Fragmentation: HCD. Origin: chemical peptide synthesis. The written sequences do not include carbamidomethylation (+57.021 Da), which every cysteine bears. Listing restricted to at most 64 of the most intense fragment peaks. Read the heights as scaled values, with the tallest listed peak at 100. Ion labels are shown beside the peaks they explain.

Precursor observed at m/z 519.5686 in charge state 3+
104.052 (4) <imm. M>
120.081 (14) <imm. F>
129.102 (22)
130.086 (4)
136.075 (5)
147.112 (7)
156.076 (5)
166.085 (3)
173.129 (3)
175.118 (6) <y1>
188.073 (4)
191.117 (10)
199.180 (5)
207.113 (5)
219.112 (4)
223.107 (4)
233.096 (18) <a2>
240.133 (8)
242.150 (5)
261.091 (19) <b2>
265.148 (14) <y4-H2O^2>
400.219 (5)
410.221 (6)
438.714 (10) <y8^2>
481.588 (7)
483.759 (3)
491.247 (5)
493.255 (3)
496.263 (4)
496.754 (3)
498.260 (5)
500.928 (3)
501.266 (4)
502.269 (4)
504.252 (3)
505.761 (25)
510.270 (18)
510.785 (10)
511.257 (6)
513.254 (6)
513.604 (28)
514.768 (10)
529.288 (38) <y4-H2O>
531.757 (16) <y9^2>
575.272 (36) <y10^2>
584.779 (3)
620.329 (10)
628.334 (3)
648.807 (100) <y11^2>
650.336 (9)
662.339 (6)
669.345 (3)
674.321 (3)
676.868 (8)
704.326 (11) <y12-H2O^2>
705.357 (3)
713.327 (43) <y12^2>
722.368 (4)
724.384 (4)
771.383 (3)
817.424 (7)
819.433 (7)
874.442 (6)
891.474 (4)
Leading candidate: MEFSWGSGQESRR (0.99)
Elemental formula: C65H97N21O22S
Calculated monoisotopic mass: 1555.6838 Da
Explained intensity: 50%
Cleavages seen: 6 of 12